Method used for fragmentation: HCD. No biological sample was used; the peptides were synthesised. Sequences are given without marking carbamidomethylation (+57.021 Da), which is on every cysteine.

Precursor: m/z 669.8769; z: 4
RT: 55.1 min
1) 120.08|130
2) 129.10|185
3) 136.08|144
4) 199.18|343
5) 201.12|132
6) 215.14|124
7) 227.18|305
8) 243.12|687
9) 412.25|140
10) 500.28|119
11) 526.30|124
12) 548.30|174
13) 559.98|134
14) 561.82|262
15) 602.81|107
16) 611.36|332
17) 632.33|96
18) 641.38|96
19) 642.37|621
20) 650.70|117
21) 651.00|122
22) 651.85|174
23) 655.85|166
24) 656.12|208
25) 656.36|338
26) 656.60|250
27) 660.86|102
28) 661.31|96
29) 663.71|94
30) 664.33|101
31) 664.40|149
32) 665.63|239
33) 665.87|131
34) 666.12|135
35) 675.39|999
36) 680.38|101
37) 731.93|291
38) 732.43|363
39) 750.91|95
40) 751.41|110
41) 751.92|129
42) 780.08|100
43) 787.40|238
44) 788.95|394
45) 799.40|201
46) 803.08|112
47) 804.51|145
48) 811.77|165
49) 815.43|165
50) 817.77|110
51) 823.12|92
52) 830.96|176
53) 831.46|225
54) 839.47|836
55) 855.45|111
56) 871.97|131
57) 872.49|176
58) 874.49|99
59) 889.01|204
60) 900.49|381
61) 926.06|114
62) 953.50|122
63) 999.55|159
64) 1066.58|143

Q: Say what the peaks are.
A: y6 2+ (412.25) | y8 2+ (526.30) | y9 2+ (561.82) | y10 2+ (611.36) | y11 2+ (675.39) | y12 2+ (731.93) | y13 2+ (788.95) | y14 2+ (839.47) | y14 3+ (559.98) | y15 2+ (889.01) | b2 (227.18) | b7 (787.40) | b8 (900.49) | b9 (999.55) | y14-NH3 2+ (830.96) | a2 (199.18) | a8 (872.49) | prec-NH3 4+ (665.63) | VT internal (201.12) | y12 2+ 13C (732.43) | y14-NH3 2+ 13C (831.46)

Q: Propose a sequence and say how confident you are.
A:
- LLLCGTELVTNIQVAIDIREIHR - 99%

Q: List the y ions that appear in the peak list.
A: y6, y8, y9, y10, y11, y12, y13, y14 and y15.

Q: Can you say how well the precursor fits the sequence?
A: The mass error is -0.3 ppm, as the calculated m/z is 669.8771.